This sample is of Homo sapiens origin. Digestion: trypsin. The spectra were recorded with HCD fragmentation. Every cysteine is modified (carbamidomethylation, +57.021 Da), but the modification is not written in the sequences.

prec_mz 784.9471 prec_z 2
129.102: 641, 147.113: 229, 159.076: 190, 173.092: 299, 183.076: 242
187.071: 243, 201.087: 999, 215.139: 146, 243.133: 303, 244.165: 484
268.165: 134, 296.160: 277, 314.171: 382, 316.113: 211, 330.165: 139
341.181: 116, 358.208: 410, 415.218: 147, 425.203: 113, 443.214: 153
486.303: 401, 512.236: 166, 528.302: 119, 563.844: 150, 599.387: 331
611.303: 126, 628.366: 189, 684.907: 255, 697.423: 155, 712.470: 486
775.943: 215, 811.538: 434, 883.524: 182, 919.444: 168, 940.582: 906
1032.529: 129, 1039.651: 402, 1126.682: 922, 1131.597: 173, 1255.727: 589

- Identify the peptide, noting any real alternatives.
  EALESVEVLIKNPK - very strong

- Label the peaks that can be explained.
  129.102	y1-H2O
147.113	y1
173.092	a2
183.076	b2-H2O
201.087	b2
215.139	int LE-CO
243.133	int LE
244.165	y2
296.160	b3-H2O
314.171	b3
330.165	int LES
341.181	y3-NH3
358.208	y3
415.218	a4
425.203	b4-H2O
443.214	b4
486.303	y4
512.236	b5-H2O
563.844	y10^2
599.387	y5
611.303	b6-H2O
628.366	y11^2
684.907	y12^2
712.470	y6
775.943	precursor-H2O^2
811.538	y7
940.582	y8
1039.651	y9
1126.682	y10
1255.727	y11

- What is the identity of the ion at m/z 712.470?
  The identity of the m/z 712.470 peak is y6: the last 6 residues (LIKNPK), charge 1+.